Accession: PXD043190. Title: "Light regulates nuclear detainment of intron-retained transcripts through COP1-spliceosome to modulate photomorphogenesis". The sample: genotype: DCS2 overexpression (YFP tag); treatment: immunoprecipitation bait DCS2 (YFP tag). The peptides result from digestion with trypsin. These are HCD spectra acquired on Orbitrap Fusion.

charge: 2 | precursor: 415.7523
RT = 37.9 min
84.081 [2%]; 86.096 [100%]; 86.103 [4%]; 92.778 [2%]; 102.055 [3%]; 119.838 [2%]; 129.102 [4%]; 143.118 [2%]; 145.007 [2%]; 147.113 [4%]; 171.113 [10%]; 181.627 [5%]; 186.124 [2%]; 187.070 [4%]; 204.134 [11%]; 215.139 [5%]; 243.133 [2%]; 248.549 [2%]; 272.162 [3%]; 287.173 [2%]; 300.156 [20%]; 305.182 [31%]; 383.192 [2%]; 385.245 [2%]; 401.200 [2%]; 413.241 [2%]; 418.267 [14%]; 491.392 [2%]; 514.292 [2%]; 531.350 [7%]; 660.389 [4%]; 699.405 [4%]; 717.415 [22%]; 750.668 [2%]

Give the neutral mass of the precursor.
In daltons, 829.490, from (m/z − 1.00728) × 2.

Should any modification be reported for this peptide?
No, none to report.

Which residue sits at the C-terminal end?
Residue: lysine (K).

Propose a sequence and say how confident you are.
  IGEIITGK (prob. 0.99)

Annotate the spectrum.
84.081 (imm. K-NH3); 86.096 (imm. L/I); 102.055 (imm. E); 129.102 (y1-H2O); 143.118 (a2); 147.113 (y1); 171.113 (b2); 186.124 (y2-H2O); 187.070 (internal GE); 204.134 (y2); 215.139 (internal IT); 243.133 (internal EI); 272.162 (a3); 287.173 (y3-H2O); 300.156 (b3); 305.182 (y3); 385.245 (a4); 413.241 (b4); 418.267 (y4); 531.350 (y5); 660.389 (y6); 699.405 (y7-H2O); 717.415 (y7)

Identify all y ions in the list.
y1, y2, y3, y4, y5, y6 and y7.